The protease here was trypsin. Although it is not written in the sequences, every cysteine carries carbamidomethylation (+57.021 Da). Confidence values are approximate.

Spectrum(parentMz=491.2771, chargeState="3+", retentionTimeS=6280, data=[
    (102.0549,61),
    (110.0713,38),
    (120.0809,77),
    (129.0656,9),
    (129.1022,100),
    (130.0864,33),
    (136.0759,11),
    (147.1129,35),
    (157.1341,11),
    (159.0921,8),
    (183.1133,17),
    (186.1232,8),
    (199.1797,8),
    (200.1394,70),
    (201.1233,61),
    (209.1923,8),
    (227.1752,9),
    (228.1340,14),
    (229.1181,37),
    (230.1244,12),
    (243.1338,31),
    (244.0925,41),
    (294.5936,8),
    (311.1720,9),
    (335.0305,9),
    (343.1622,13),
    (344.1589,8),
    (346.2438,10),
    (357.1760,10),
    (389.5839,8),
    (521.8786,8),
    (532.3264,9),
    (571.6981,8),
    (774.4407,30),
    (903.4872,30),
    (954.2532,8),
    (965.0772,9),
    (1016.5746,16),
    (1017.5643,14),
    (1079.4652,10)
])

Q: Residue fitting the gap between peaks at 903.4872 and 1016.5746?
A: The observed gap, 113.0874, agrees with the residue mass of leucine or isoleucine (L/I), 113.0841.

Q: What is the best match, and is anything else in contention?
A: VENILEIEWAKK - firm

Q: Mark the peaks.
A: 147.11 -> y1, 346.24 -> y3, 532.33 -> y4, 774.44 -> y6, 903.49 -> y7, 1016.57 -> y8, 229.12 -> b2, 343.16 -> b3, 129.10 -> y1-H2O, 130.09 -> y1-NH3, 201.12 -> a2, 357.18 -> ENI internal, 102.05 -> imm. E, 159.09 -> imm. W

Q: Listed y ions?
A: y1, y3, y4, y6, y7 and y8.